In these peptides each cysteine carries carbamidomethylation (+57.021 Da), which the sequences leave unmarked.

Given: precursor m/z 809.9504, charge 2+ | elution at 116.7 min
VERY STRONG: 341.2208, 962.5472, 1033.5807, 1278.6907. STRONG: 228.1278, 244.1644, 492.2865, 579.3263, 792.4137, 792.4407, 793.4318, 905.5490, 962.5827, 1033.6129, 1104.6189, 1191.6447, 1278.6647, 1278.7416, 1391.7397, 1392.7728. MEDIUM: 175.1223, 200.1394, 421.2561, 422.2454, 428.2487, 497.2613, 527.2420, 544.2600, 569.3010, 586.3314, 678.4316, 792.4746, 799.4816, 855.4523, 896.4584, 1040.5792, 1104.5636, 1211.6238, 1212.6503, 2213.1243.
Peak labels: 175.1223: y1, 421.2561: y3, 492.2865: y4, 579.3263: y5, 792.4407: y7, 962.5472: y9, 1033.5807: y10, 1104.6189: y11, 1191.6447: y12, 1278.6907: y13, 1391.7397: y14, 341.2208: b3, 428.2487: b4, 1040.5792: b11, 569.3010: b6-17, 200.1394: a2
Best match: NLISSAAGLNVSAFVR 99%
Modified residues: none | Molecular formula: C71H119N21O22 | Monoisotopic mass: 1617.8839 Da | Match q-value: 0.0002 | Source protein: C2 domain-containing protein (D915_001305, A0A4E0RXA0) | Location: 395-410 | Measured neutral mass: 1617.886 Da | Residues the ladder does not order: N1-L2, G8-L9, N10-V11, F14-V15

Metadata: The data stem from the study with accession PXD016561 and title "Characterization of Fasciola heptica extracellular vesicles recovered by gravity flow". Sample from Fasciola hepatica. Extracellular vesicles from 5 h adult worm excretory-secretory culture, concentrated by gravity flow dialysis (1000 kDa) and 0.2 µm filtered; in-solution trypsin digestion, C18 stage tip, nanoLC-ESI-MS/MS on Orbitrap Fusion, Mascot/Scaffold search. Conditions of this sample: material: extracellular vesicles from excretory-secretory products; time: adult stage, 5 h culture; extract: gravity flow dialysis isolation. Cleavage enzyme: trypsin.